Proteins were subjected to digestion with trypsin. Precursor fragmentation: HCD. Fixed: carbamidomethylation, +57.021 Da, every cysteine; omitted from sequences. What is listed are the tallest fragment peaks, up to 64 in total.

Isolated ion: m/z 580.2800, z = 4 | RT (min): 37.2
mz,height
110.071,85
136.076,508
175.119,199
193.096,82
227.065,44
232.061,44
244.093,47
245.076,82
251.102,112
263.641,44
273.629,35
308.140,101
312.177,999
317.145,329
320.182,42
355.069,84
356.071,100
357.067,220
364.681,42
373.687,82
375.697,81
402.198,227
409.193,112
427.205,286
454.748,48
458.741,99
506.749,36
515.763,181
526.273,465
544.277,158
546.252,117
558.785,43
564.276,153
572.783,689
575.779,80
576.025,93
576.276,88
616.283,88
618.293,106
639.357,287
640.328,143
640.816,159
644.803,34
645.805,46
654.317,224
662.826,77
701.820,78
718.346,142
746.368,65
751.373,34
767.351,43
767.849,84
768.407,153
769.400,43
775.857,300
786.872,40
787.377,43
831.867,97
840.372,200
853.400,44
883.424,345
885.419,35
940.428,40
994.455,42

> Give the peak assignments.
175.12,y1 +R
312.18,y2 +H
427.21,y3 +D
526.27,y4 +V
263.64,y4²⁺
639.36,y5 +L
320.18,y5²⁺
768.41,y6 +E
883.42,y7 +D
616.28,y10²⁺ +GYQ
644.80,y11²⁺ +G
701.82,y12²⁺ +N
786.87,y14²⁺ +GL
409.19,b3 +DRH
546.25,b4 +H
273.63,b4²⁺
317.15,b5²⁺ +S
746.37,b6 +L
373.69,b6²⁺
402.20,b7²⁺ +G
458.74,b8²⁺ +L
515.76,b9²⁺ +N
544.28,b10²⁺ +G
572.78,b11²⁺ +G
654.32,b12²⁺ +Y
718.35,b13²⁺ +Q
775.86,b14²⁺ +D
840.37,b15²⁺ +E
751.37,y6-NH3
375.70,y6-H2O²⁺
994.46,y8-NH3
308.14,b5-H2O²⁺
364.68,b6-H2O²⁺
564.28,b11-NH3²⁺
645.81,b12-NH3²⁺
767.35,b14-NH3²⁺
831.87,b15-NH3²⁺
575.78,parent-H2O⁴⁺
576.03,parent-NH3⁴⁺
227.07,internal DE-H2O
244.09,internal QD
245.08,internal DE
110.07,imm(H)
136.08,imm(Y)
576.28,parent-NH3⁴⁺ 13C
787.38,y14²⁺ 13C

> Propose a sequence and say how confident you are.
DRHHSLGLNGGYQDELVDHR
Certainty: near certain, 99%

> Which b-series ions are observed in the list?
b3, b4, b5, b6, b7, b8, b9, b10, b11, b12, b13, b14 and b15.

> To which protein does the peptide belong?
Protein CBFA2T2 (CBFA2T2, O43439), residues 319 to 338.